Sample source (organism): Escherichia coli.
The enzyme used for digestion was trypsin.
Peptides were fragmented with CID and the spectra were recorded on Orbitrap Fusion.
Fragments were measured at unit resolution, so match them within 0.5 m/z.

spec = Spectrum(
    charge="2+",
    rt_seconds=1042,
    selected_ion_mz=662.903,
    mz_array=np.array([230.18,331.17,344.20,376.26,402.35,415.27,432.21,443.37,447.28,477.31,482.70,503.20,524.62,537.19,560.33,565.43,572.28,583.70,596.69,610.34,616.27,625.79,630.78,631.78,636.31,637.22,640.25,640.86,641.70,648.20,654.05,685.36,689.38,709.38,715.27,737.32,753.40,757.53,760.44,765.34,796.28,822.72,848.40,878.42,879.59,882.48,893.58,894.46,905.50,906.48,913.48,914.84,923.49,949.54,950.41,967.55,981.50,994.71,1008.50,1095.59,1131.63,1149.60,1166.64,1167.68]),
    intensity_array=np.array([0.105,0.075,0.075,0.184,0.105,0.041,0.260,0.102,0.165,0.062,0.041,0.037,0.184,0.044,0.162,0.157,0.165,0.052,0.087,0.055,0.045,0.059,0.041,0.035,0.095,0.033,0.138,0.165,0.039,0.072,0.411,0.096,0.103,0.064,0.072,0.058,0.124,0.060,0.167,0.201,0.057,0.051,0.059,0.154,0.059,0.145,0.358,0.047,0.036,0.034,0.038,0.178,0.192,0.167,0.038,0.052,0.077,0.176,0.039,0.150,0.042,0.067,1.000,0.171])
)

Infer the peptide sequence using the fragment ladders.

Precursor m/z 662.903, charge 2+, neutral mass 1323.791 Da.

Take water plus a proton (19.018) as the start and read the y series from the C-terminus:
y1 376.26: +357.24 = K(+229.16)
y2 447.28: +71.02 = A
y3 560.33: +113.05 = L/I
y4 689.38: +129.05 = E
y5 760.44: +71.06 = A
y6 923.49: +163.05 = Y
From the last y ion up to MH+: 401.31 = a mass that would fit A + T, or D + G, after taking off the terminal +229.16

Reading the b ions from the N-terminus, with a proton (1.007) as the start:
b1 331.17: +330.16 = T with the terminal +229.16
b2 402.35: +71.18 = A
b3 565.43: +163.08 = Y
b4 636.31: +70.88 = A
b5 765.34: +129.03 = E
b6 878.42: +113.08 = L/I
b7 949.54: +71.12 = A
MH+ - H2O - last b ion: 357.25 = K(+229.16)

The matched peptide reads (+229.16)-TAYAELAK(+229.16) and has a calculated mass of 1323.780 Da. These steps cannot tell L from I.

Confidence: confident
Peak annotations: 331.17 [b1], 376.26 [y1], 402.35 [b2], 447.28 [y2], 537.19 [a3], 560.33 [y3], 565.43 [b3], 636.31 [b4], 637.22 [b4 13C], 654.05 [p-H2O++], 689.38 [y4], 760.44 [y5], 765.34 [b5], 878.42 [b6], 879.59 [b6 13C], 905.50 [y6-H2O], 923.49 [y6], 949.54 [b7], 950.41 [b7 13C]